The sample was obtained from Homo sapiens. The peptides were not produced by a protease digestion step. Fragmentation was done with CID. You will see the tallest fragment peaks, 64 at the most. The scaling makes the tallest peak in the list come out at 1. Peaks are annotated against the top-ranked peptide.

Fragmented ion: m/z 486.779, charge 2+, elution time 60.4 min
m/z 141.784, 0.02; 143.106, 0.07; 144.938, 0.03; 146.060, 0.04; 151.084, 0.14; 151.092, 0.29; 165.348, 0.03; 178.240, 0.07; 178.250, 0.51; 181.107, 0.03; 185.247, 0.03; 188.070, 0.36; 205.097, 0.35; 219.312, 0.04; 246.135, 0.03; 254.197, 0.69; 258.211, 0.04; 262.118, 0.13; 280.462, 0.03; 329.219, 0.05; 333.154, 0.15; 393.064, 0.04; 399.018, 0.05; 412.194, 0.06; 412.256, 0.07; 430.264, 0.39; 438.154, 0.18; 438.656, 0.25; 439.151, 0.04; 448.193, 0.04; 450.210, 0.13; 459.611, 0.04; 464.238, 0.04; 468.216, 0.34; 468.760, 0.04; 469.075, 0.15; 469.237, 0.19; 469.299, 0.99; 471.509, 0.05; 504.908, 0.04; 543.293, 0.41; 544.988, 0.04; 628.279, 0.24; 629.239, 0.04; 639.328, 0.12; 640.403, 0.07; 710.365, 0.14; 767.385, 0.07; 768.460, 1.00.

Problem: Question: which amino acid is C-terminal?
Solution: Tryptophan [W].

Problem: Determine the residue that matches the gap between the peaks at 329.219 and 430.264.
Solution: Gap of 101.045 observed, consistent with residue mass 101.048 for threonine (T).

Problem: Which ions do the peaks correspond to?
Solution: y1 +W at 205.10 | y2 +Q at 333.15 | y4 +PL at 543.29 | b3 +KSL at 329.22 | b4 +T at 430.26 | b6 +PL at 640.40 | b7 +Q at 768.46 | b4-H2O at 412.26

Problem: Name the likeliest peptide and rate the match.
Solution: KSLTPLQW (confidence 0.99)

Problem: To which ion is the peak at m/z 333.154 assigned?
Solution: Peak at m/z 333.154, assigned y2: the last 2 residues (QW), charge 1+.

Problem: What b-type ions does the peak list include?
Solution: b3, b4, b6 and b7.

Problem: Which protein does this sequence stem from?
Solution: SLAIN motif-containing protein 1 (SLAIN1, Q8ND83), residues 201 to 208.

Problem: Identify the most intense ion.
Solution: The identity of the m/z 768.460 peak is b7: the first 7 residues (KSLTPLQ), charge 1+.